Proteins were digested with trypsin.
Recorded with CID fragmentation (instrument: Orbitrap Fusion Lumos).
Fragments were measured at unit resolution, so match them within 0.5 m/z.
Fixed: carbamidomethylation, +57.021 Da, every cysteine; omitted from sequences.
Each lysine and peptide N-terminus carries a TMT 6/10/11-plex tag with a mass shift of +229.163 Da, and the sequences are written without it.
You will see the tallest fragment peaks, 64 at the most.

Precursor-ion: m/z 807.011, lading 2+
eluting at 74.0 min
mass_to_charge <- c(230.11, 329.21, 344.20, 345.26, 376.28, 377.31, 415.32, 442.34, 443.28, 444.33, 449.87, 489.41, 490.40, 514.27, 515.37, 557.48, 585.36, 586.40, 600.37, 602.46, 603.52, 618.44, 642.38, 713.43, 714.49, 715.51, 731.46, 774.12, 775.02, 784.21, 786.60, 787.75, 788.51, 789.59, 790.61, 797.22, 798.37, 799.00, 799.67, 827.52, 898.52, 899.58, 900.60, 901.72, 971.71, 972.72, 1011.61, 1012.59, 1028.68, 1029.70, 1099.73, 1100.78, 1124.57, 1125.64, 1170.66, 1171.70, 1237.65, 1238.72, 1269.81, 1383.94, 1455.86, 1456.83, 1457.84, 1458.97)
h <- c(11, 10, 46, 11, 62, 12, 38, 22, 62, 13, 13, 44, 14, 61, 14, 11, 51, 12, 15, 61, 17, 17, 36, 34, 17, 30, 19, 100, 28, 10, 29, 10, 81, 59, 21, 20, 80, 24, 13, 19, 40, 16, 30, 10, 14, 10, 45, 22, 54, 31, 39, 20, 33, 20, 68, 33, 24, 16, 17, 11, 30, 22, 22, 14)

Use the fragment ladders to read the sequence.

Neutral precursor mass: 1612.007 Da, from m/z 807.011 at charge 2+.

From the C-terminus, the y series, with water plus one proton (19.018) as its origin:
y1 376.28: +357.26 = K(+229.16)
y2 489.41: +113.13 = L/I
y3 602.46: +113.05 = L/I
y4 715.51: +113.05 = L/I
y5 786.60: +71.09 = A
y6 900.60: +114.00 = N
y7 971.71: +71.11 = A
y8 1028.68: +56.97 = G
y9 1099.73: +71.05 = A
y10 1170.66: +70.93 = A
y11 1269.81: +99.15 = V
From the last y ion up to MH+: 343.20 = N with the terminal +229.16

Start at 1.007 (a proton) and follow the b series from the N-terminus:
b1 344.20: +343.19 = N with the terminal +229.16
b2 443.28: +99.08 = V
b3 514.27: +70.99 = A
b4 585.36: +71.09 = A
b5 642.38: +57.02 = G
b6 713.43: +71.05 = A
b7 827.52: +114.09 = N
b8 898.52: +71.00 = A
b9 1011.61: +113.09 = L/I
b10 1124.57: +112.96 = L/I
b11 1237.65: +113.08 = L/I
The last b ion falls 357.35 short of MH+ minus water, which corresponds to K(+229.16)

Sequence matched: NVAAGANAILLK (theoretical mass 1612.008 Da). The ladders do not distinguish L from I.

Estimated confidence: 0.99
Peak labels: 798.37 [prec-H2O++], 1170.66 [y10], 376.28 [y1], 443.28 [b2], 602.46 [y3], 514.27 [b3], 1028.68 [y8], 585.36 [b4], 344.20 [b1], 1011.61 [b9], 489.41 [y2], 898.52 [b8], 1099.73 [y9], 415.32 [a2], 642.38 [b5], 713.43 [b6], 1171.70 [y10 iso1], 1124.57 [b10], 1029.70 [y8 iso1], 900.60 [y6], 715.51 [y4], 786.60 [y5], 1237.65 [b11], 1012.59 [b9 iso1], 1100.78 [y9 iso1], 1125.64 [b10 iso1], 827.52 [b7], 714.49 [b6 iso1], 603.52 [y3 iso1], 1269.81 [y11], 899.58 [b8 iso1], 1238.72 [b11 iso1], 971.71 [y7], 515.37 [b3 iso1], 490.40 [y2 iso1], 444.33 [b2 iso1], 586.40 [b4 iso1], 377.31 [y1 iso1], 901.72 [y6 iso1], 972.72 [y7 iso1], 787.75 [y5 iso1]